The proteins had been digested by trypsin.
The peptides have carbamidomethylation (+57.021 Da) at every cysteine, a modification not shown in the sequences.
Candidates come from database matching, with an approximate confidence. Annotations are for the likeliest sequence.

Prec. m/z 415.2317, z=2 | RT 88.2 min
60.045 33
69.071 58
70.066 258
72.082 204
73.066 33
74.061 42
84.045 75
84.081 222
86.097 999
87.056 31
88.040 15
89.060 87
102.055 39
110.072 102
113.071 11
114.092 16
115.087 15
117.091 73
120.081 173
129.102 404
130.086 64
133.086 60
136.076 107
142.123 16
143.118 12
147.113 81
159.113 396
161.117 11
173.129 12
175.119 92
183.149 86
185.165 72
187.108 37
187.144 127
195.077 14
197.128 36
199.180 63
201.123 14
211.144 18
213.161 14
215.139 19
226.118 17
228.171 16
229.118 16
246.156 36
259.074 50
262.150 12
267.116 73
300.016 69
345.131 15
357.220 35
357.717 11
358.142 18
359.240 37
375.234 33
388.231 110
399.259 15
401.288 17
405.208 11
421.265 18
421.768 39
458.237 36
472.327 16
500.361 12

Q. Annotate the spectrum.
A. 175.119 -> y1, 246.156 -> y2, 359.240 -> y3, 472.327 -> y4, 259.074 -> b2, 358.142 -> b3, 195.077 -> b2-64, 84.045 -> a1, 72.082 -> imm(V), 86.097 -> imm(L/I)

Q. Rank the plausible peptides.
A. [Gln->pyro-Glu]-QM[Oxidation]VLLAR
Estimated confidence: probable